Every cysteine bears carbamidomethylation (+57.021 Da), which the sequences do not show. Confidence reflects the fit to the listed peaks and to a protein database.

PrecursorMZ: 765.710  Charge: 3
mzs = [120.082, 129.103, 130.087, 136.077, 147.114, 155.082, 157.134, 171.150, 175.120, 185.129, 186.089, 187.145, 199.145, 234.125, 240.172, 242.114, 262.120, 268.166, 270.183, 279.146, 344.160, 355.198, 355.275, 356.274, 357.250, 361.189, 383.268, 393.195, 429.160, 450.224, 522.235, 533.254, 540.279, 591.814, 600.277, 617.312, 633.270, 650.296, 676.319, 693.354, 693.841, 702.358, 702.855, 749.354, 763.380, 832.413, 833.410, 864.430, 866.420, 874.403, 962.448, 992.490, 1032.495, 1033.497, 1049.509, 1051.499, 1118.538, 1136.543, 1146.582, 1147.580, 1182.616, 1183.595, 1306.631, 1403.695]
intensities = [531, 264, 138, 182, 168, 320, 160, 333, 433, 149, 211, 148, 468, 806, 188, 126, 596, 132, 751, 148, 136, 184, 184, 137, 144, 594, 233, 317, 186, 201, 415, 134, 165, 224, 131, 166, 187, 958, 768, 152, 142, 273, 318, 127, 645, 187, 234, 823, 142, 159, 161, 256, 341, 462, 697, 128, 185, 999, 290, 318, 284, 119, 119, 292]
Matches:
- NFVGQASTSPGISGQTIQESMR (very high)
Modifications: none
Formula: C95H155N29O35S
Backbone bonds with an ion: 13 of 21
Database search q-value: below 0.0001
Observed mass: 2294.108 Da
Ion assignments:
y1	175.12
y3	393.20
y4	522.24
y5	650.30
y6	763.38
y7	864.43
y8	992.49
y9	1049.51
y10	1136.54
y13	1403.70
y13 2+	702.36
b2	262.12
b3	361.19
b6	617.31
y5-NH3	633.27
y10-H2O	1118.54
y13-H2O 2+	693.35
y13-NH3 2+	693.84
y17-H2O 2+	866.42
b3-NH3	344.16
b6-NH3	600.28
b9-H2O	874.40
a2	234.13
PG internal	155.08
GQ internal	186.09
SPG internal	242.11
PGI internal	268.17
SPGI internal	355.20
PGISGQ internal	540.28
Imm-F	120.08
y13 2+ iso1	702.86

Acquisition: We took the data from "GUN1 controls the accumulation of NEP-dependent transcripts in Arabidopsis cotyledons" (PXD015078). The analysed material came from Arabidopsis thaliana. The sample: strain: Col-0; genotype: wild type; material: seedlings (cotyledons); treatment: lincomycin; time: 6 days after sowing; extract: soluble protein fraction. Digested with trypsin. Run on Q Exactive.